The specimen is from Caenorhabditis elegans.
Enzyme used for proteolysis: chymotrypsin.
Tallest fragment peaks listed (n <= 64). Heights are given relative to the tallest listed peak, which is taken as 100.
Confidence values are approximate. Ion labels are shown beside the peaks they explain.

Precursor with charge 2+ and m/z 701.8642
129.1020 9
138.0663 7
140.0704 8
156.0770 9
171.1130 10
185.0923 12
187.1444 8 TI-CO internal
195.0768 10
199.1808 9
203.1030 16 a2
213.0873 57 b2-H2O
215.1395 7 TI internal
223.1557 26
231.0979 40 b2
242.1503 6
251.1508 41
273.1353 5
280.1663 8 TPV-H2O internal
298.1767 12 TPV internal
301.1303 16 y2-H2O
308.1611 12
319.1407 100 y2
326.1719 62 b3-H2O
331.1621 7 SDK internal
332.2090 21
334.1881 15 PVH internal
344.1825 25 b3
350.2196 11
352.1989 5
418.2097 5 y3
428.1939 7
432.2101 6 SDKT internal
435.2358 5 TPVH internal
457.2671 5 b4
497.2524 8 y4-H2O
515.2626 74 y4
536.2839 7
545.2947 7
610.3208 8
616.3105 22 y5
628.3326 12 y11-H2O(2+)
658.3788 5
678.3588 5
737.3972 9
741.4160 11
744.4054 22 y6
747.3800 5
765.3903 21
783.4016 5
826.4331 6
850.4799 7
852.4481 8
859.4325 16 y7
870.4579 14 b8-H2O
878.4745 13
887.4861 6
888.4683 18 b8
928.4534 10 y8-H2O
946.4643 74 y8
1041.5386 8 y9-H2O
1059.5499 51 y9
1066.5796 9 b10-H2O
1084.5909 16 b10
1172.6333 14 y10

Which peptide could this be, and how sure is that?
  ETILSDKTPVHY: 99%